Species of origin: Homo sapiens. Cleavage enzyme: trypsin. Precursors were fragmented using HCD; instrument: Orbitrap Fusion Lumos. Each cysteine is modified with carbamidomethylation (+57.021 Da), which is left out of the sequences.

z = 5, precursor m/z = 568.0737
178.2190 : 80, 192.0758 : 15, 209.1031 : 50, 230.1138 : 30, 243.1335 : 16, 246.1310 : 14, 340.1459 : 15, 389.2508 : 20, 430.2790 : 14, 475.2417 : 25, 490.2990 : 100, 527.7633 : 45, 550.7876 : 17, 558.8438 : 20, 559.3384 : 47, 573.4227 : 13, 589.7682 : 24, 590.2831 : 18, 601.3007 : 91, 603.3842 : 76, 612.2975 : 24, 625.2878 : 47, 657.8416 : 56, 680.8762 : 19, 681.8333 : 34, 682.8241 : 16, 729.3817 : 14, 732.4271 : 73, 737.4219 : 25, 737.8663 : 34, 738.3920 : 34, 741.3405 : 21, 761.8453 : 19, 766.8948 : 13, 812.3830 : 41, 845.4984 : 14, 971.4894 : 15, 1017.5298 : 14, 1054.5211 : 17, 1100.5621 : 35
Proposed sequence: AHMESDKHLEALCLFK[+114.0429]AEHWNR 0.99
Modifications: a diglycine remnant of ubiquitin on K16 | Chemical formula: C123H186N38O36S2 | Calculated monoisotopic mass: 2835.3333 Da | Mass error: -0.4 ppm | Explained intensity: 43% | Measured neutral mass: 2835.332 Da
Fragment ions: 209.1031 -> b2; 243.1335 -> int. LE; 340.1459 -> b3; 475.2417 -> y3; 527.7633 -> y7++; 589.7682 -> b10++; 601.3007 -> y8++; 612.2975 -> y4; 625.2878 -> b11++; 657.8416 -> y9++; 681.8333 -> b12++; 737.8663 -> y10++; 741.3405 -> y5; 761.8453 -> b13++; 812.3830 -> y6; 1054.5211 -> y7